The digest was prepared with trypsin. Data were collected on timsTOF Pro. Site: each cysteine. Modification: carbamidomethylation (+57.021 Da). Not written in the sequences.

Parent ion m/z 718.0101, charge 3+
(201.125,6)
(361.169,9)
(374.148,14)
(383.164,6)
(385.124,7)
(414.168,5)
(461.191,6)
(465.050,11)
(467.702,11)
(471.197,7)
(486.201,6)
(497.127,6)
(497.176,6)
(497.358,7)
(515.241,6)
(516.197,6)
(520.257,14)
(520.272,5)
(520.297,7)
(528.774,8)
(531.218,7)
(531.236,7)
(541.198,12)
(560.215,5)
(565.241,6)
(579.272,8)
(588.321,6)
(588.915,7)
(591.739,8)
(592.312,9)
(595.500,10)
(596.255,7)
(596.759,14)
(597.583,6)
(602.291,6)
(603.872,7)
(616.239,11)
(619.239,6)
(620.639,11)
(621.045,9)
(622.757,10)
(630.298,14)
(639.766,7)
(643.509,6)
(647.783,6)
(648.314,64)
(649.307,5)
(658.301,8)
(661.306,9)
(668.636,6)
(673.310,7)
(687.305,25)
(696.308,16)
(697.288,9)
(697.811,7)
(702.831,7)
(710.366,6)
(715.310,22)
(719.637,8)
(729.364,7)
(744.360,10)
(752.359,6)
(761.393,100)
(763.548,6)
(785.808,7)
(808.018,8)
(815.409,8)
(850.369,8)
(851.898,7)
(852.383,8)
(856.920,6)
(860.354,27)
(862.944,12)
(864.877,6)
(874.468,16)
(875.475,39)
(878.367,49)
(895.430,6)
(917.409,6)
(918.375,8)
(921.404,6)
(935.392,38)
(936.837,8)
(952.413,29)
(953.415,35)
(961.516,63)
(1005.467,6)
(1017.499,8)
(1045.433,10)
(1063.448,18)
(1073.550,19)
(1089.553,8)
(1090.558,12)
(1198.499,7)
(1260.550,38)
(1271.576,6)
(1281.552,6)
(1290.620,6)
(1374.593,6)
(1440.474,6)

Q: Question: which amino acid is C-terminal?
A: The residue is lysine (K).

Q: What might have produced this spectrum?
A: EEYHGVYGQQSLLQCNVK
Confidence: 99%

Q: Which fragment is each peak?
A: 201.125 int SL, 374.148 int CNV, 520.257 y4, 541.198 b4-H2O, 596.255 b10++, 616.239 b5, 639.766 b11++, 648.314 y5, 687.305 b12-H2O++, 696.308 b12++, 697.288 b6-H2O, 710.366 y12-H2O++, 715.310 b6, 744.360 y6-NH3, 761.393 y6, 850.369 a7, 856.920 y15-H2O++, 860.354 b7-H2O, 874.468 y7, 878.367 b7, 935.392 b8, 961.516 y8, 1045.433 b9-H2O, 1063.448 b9, 1089.553 y9, 1260.550 b11-H2O, 1374.593 b12-NH3

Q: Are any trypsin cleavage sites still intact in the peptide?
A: No missed cleavages.

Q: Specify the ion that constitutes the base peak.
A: The peak at m/z 761.393 is assigned to y6, which represents the last 6 residues (LQCNVK), charge 1+.

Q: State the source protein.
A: Ig-like domain-containing protein (A0A8C7W6B7, Oncorhynchus mykiss), residues 33 to 50 (shared; other genes: 3).

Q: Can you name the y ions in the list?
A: y4, y5, y6, y7, y8 and y9.